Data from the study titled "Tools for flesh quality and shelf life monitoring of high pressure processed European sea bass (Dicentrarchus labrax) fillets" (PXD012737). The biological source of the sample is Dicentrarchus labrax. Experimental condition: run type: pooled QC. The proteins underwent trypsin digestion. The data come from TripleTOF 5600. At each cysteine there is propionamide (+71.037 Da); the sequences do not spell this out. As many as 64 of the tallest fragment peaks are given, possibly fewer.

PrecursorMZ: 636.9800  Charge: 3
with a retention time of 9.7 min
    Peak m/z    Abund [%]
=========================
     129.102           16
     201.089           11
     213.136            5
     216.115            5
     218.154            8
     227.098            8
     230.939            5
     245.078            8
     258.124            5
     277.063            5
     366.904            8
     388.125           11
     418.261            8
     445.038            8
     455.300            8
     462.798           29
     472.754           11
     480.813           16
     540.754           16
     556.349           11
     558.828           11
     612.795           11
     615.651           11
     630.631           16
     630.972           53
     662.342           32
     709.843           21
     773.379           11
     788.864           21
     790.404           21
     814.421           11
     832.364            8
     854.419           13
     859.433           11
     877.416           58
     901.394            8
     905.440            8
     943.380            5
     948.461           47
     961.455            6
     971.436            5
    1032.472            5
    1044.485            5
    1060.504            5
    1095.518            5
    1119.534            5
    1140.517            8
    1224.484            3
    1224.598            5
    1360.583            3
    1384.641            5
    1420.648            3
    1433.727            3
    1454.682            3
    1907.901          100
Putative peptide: VKNLTEEM(ox)ASQDESIAK
Match confidence: 50%
Lower-ranked matches: VKNLTEEM(ox)ASQDESLAK (50%)
Observed mass: 1907.918 Da
Matched peaks (best match):
129.102  y_1-H2O
218.154  y_2
245.078  int(DE)
418.261  y_4
455.300  b_4
556.349  b_5
615.651  parent-CH4SO^3
630.972  parent-H2O^3
662.342  y_6
773.379  y_7-NH3
790.404  y_7
814.421  b_7
832.364  y_15-H2O^2
859.433  y_8-H2O
877.416  y_8
905.440  y_16^2
948.461  y_9
961.455  b_8
1095.518  y_10
1119.534  b_10